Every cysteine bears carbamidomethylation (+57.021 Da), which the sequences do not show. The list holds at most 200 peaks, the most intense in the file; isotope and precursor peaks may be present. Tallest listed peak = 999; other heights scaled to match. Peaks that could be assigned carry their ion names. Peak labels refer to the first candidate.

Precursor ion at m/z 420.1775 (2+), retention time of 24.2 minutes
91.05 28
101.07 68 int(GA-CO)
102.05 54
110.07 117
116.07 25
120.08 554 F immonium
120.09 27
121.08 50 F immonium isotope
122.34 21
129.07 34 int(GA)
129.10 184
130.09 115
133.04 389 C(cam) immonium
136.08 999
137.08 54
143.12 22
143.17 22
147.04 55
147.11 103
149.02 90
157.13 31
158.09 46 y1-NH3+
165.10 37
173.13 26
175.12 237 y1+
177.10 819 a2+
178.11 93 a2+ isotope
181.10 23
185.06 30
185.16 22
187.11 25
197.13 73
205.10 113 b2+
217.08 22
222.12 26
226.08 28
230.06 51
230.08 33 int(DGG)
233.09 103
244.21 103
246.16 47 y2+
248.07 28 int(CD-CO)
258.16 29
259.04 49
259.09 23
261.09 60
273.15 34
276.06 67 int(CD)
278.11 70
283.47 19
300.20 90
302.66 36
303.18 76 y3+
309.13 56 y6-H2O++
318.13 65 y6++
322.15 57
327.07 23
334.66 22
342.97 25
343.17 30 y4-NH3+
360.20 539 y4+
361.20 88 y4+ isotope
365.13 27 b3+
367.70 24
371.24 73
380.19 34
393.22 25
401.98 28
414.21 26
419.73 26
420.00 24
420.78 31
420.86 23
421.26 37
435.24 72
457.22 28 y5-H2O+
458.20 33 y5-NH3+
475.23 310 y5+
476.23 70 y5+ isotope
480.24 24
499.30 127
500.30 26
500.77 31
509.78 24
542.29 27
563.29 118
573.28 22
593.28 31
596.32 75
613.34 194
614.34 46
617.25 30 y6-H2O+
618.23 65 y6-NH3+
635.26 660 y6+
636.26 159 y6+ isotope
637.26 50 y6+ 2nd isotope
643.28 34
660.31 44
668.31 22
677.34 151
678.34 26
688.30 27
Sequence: GFCDGGAR
Match probability: 99%
Modified residues: only the fixed ones
Monoisotopic mass: 838.3392 Da
Precursor error: +1.5 ppm
Backbone bonds with an ion: 6 of 7
Species: Entamoeba histolytica
Precursor neutral mass: 838.340 Da

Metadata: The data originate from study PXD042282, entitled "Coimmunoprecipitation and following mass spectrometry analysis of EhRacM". Sampled organism(s): Entamoeba histolytica HM-1:IMSS. The study asks which proteins bind the Rho small GTPase EhRacM, a negative regulator of macropinocytosis in Entamoeba histolytica. HA-tagged EhRacM and an empty HA vector (mock) were expressed in trophozoites, crosslinked, and immunoprecipitated with anti-HA. Three independent co-IP pairs were analysed by shotgun proteomics. Conditions of this sample: strain: HM-1:IMSS; material: trophozoites; genotype: HA-EhRacM overexpression; treatment: DSP crosslinking; medium: BIS medium; extract: anti-HA co-immunoprecipitation eluate. Proteins were proteolysed with trypsin. Note that the instrument was Orbitrap Fusion Lumos.